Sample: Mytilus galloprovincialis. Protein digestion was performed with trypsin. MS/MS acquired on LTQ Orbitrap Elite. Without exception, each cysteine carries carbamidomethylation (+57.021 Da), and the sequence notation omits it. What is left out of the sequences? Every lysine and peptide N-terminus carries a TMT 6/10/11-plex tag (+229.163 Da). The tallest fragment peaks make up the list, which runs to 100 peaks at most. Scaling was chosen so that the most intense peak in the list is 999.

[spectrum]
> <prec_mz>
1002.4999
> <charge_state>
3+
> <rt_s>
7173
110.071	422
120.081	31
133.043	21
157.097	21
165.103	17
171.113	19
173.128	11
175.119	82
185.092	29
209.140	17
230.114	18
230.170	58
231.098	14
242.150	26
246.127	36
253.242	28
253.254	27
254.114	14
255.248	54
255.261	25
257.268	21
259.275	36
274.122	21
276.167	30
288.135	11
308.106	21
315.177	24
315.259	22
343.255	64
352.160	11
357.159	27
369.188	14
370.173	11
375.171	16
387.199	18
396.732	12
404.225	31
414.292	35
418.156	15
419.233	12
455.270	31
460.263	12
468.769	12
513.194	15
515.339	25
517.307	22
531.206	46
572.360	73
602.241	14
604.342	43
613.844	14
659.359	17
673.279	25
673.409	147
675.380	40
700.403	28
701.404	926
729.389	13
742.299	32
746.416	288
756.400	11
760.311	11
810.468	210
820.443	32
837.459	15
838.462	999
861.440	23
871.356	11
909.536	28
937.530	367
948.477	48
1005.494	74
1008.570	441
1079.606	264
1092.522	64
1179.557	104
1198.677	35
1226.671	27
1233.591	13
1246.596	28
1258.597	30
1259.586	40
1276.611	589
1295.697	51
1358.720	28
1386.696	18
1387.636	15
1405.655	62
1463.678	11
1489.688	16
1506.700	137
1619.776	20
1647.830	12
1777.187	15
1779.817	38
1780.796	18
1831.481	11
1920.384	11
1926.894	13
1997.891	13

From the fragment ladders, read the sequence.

Taking the precursor at m/z 1002.4999 with its charge of 3+, we get a neutral mass of 3004.478 Da.

From a start of water plus a proton (19.018), the y ions read from the C-terminal end:
y1 175.119: +156.101 = R
y2 276.167: +101.048 = T
y3 404.225: +128.058 = Q
y4 517.307: +113.082 = L/I
y5 604.342: +87.035 = S
y6 675.380: +71.038 = A
y7 746.416: +71.036 = A
y8 861.440: +115.024 = D
y9 948.477: +87.037 = S
y10 1005.494: +57.017 = G
y11 1092.522: +87.028 = S
y12 1179.557: +87.035 = S
y13 1276.611: +97.054 = P
y14 1405.655: +129.044 = E
y15 1506.700: +101.045 = T
y16 1619.776: +113.076 = L/I
y17 1779.817: +160.041 = C(+57.02)
y18 1926.894: +147.077 = F
From the final y ion to the whole peptide (MH+): 1078.59 = a gap, left open

b-ion series, N-terminus onward, starting at 1.007 (a proton):
b1 343.255: +342.248 = L/I with the terminal +229.16
b2 414.292: +71.037 = A
b3 515.339: +101.047 = T
b4 572.360: +57.021 = G
b5 701.404: +129.044 = E
b6 838.462: +137.058 = H
b7 937.530: +99.068 = V
b8 1008.570: +71.040 = A
b9 1079.606: +71.036 = A
b10 1226.671: +147.065 = F
b11 1386.696: +160.025 = C(+57.02)

Result: LATGEHVAAFCLTEPSSGSDAASIQTR, 3004.476 Da (calculated). Note that the steps do not separate L from I.

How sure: 0.99
What each peak is: b6 = 838.46, b5 = 701.40, y13 = 1276.61, b8 = 1008.57, imm. H = 110.07, b7 = 937.53, y7 = 746.42, b9 = 1079.61, a6 = 810.47, a5 = 673.41, y15 = 1506.70, y12 = 1179.56, y1 = 175.12, y10 = 1005.49, b4 = 572.36, y11 = 1092.52, b1 = 343.26, y14 = 1405.66, intact tag = 230.17, y9 = 948.48, int. PSSGSD = 531.21, y5 = 604.34, y6 = 675.38, y13-NH3 = 1259.59, y17 = 1779.82, int. CL-CO = 246.13, a10 = 1198.68, b2 = 414.29, b6-H2O = 820.44, y3 = 404.23, imm. F = 120.08, y13-H2O = 1258.60, y2 = 276.17, int. PS = 185.09, a7 = 909.54, b10 = 1226.67, int. CLT-H2O = 357.16, int. IQ = 242.15, b3 = 515.34, y8 = 861.44, y4 = 517.31, a1 = 315.26, imm. C(cam) = 133.04, int. FC = 308.11, int. PS-CO = 157.10, int. CL = 274.12, y16 = 1619.78, int. VA = 171.11, b11 = 1386.70, y3-NH3 = 387.20, int. QT = 230.11, int. CLT = 375.17, y15-NH3 = 1489.69, y14-H2O = 1387.64, int. TE = 231.10, b10²⁺ = 613.84, y7-NH3 = 729.39, y18 = 1926.89, b7-H2O²⁺ = 460.26